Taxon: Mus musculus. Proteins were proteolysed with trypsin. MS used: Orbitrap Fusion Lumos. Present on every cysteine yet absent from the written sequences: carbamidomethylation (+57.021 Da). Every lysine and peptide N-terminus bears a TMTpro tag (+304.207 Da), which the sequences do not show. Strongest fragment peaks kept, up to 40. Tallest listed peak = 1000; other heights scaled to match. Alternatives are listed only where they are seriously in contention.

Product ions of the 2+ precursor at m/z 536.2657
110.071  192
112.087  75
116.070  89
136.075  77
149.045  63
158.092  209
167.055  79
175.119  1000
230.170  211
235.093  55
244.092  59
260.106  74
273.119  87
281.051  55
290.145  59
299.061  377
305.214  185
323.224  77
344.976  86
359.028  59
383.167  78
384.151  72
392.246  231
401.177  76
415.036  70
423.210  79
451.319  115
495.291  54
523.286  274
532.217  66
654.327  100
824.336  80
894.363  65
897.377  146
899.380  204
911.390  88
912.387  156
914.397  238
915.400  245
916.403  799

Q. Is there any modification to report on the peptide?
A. Yes. Modification entry: oxidation on M1.

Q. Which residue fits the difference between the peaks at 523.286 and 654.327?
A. Between the peaks lies a gap of 131.041, matching methionine (M), for which the residue mass is 131.040.

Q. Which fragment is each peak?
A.
175.12	y1 +R
523.29	b2 +M[Oxidation]A
654.33	b3 +M
158.09	y1-NH3
401.18	y4-NH3
532.22	y5-NH3
495.29	a2
244.09	int. DAG
112.09	imm(R-NH3)
305.21	cleaved tag

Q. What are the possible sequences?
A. M[Oxidation]AMDAGR
Reliability: 90%